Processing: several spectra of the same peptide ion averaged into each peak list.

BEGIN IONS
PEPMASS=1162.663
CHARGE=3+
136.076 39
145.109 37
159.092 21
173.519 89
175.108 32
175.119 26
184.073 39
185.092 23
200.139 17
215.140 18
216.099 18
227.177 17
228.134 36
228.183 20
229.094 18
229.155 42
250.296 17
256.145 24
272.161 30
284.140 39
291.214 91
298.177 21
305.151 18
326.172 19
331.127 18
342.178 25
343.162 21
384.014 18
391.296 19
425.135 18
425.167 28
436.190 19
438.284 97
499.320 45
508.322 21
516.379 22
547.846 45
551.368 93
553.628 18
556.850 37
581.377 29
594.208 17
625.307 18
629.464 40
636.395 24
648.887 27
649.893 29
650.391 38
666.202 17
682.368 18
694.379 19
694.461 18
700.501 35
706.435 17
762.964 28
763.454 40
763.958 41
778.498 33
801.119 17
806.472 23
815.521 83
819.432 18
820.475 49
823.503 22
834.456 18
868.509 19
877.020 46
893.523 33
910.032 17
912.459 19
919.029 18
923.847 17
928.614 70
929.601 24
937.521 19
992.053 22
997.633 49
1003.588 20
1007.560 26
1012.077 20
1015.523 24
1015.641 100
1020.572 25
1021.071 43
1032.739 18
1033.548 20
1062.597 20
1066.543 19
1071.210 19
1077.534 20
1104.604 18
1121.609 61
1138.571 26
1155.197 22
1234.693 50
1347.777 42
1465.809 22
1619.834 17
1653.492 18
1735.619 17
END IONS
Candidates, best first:
1. (itraq4)-K(itraq4)VIADLSPWLNNLTEGVIINNDNILFK(itraq4)	99%
Modified residues: an iTRAQ 4-plex tag on the N-terminus, an iTRAQ 4-plex tag on K1 and an iTRAQ 4-plex tag on K27 | Formula: C152[13C]9H261N38[15N]3O44 | Explained intensity: 60% | Cleavages seen: 23 of 26 | Order not fixed by the main ion series: K1-V2, T14-E15, N23-I24
Peaks accounted for:
145.109: tag ion
159.092: imm(W)
185.092: int(SP)
200.139: int(LN-CO)
215.140: int(LT)
227.177: int(II)
228.134: int(LN)
229.094: int(NN)
256.145: int(PW-CO)
284.140: int(PW)
291.214: y_1
298.177: int(LSP)
342.178: int(LNN)
343.162: int(DNI)
438.284: y_2
499.320: b_7-H2O++
508.322: b_7++
516.379: b_2
547.846: b_8-H2O++
551.368: y_3
556.850: b_8++
625.307: int(PWLNN)
629.464: b_3
649.893: b_9++
650.391: b_9++ M+1
700.501: b_4
706.435: b_10++
763.454: b_11++
763.958: b_11++ M+1
778.498: y_5
815.521: b_5
820.475: b_12++
868.509: b_13-NH3++
877.020: b_13++
893.523: y_6
919.029: b_14-NH3++
928.614: b_6
992.053: b_15++
997.633: b_7-H2O
1007.560: y_7
1012.077: b_16-NH3++
1015.641: b_7
1020.572: b_16++
1021.071: b_16++ M+1
1121.609: y_8
1234.693: y_9
1347.777: y_10

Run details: The sample originates from Plasmodium falciparum. Acquired with HCD fragmentation.